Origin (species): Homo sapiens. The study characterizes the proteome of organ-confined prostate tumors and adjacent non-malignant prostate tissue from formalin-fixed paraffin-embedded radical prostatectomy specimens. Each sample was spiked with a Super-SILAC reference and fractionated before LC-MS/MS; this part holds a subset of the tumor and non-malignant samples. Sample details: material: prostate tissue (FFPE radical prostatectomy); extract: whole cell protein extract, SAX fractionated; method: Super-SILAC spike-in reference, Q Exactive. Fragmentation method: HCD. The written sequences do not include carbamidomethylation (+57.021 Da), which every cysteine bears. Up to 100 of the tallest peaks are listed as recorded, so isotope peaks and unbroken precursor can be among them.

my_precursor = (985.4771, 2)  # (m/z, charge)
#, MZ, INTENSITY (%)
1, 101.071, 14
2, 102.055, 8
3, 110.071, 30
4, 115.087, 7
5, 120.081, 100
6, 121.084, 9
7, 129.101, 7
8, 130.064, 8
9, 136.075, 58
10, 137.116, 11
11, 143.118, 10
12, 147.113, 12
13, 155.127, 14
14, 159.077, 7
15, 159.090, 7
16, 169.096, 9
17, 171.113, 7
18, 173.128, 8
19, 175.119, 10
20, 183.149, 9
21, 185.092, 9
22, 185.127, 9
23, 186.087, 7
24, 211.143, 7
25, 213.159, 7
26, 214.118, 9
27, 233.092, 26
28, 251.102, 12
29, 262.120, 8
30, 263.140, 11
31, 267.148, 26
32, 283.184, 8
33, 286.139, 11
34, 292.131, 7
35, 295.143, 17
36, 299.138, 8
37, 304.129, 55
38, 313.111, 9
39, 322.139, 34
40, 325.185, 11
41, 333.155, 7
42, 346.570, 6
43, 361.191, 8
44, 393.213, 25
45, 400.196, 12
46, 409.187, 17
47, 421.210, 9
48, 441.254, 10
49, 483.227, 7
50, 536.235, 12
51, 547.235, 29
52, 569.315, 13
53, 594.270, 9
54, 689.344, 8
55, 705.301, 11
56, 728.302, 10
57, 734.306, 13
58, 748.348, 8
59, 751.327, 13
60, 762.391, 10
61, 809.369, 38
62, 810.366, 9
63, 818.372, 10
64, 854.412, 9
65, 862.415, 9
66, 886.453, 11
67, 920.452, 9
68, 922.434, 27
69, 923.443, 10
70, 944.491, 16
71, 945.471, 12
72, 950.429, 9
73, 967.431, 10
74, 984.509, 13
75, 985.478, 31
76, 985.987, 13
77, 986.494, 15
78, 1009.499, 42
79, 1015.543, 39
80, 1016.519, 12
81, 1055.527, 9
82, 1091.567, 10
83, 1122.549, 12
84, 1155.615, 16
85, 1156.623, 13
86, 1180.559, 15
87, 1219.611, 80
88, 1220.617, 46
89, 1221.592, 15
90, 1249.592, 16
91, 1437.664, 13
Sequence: YSAVDTNPLSLYVM[Oxidation]HPF
Assignment confidence: 99%
Other possibilities: none close
Mods: oxidation on M14; Formula: C91H132N20O27S; Share of listed intensity explained: 60%; Bond coverage: 12 of 16; Protein: Ethanolaminephosphotransferase 1 (SELENOI, Q9C0D9); Protein positions: 20-36; Measured neutral mass: 1968.940 Da; Stretches of unproven order: Y1-S2, T6-N7, Y12-V13, P16-F17
Ion assignments: 120.081 is F immonium | 1219.611 is y10 | 136.075 is Y immonium | 304.129 is b3-H2O | 1220.617 is y10 isotope | 1009.499 is y8 | 809.369 is y6 | 322.139 is b3 | 985.478 is p++ | 110.071 is H immonium | 547.235 is y4 | 922.434 is y7 | 233.092 is b2-H2O | 393.213 is a4 | 1155.615 is y10-CH4SO | 986.494 is p++ 2nd isotope | 985.987 is p++ isotope | 751.327 is b7 | 734.306 is b7-NH3 | 1156.623 is y10-CH4SO isotope | 251.102 is b2 | 400.196 is y3 | 536.235 is b5 | 1122.549 is y9 | 263.140 is y2 | 325.185 is int NPL | 286.139 is int AVD | 923.443 is y7 isotope | 143.118 is int AV-CO | 121.084 is F immonium isotope | 183.149 is int PL-CO | 421.210 is b4 | 854.412 is b15++ | 810.366 is y6 isotope | 211.143 is int PL | 171.113 is int AV | 159.077 is int SA